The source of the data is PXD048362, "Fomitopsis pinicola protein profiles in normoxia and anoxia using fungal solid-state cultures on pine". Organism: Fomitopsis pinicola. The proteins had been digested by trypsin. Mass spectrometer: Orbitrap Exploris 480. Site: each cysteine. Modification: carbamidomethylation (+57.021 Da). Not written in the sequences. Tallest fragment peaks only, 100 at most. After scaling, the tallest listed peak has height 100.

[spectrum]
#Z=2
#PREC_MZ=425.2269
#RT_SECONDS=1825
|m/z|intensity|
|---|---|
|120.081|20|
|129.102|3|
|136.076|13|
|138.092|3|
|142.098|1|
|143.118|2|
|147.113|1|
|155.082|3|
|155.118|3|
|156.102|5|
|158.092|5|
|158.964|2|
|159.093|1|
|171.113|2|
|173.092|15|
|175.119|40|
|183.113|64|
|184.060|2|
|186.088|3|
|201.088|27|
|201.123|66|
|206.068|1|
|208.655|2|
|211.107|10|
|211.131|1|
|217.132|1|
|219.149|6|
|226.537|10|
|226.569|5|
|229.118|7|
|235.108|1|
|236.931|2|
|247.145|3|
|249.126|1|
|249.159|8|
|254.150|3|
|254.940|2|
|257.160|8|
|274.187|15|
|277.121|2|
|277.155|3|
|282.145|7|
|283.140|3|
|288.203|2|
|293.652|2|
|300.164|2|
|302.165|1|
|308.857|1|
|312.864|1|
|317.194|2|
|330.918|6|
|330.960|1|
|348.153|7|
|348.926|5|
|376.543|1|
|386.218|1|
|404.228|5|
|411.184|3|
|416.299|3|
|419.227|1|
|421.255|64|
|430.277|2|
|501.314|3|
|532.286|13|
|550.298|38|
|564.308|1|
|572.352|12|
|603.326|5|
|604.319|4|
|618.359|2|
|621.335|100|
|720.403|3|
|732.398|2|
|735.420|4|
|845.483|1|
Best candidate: EVAEFVR - secure
Modifications: none
Mass error: +0.0 ppm
Intensity explained: 69%
Bonds covered: 6 of 6
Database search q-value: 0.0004
Observed mass: 848.439 Da
Peak labels:
120.08 immonium F
143.12 internal VA-CO
158.09 y1-NH3
171.11 internal VA
173.09 internal AE-CO
175.12 y1
201.09 internal AE
201.12 a2
211.11 b2-H2O
219.15 internal FV-CO
229.12 b2
247.15 internal FV
257.16 y2-NH3
274.19 y2
282.15 b3-H2O
302.17 y5-H2O++
348.15 internal AEF
404.23 y3-NH3
411.18 b4-H2O
421.26 y3
532.29 y4-H2O
550.30 y4
603.33 y5-H2O
621.34 y5
720.40 y6
Another precursor seems to contribute: FPGQLNSDLRK, charge 3, m/z 425.57; its peaks: y1 147.11, y3 416.30, y5 618.36, y6 732.40, y7 845.48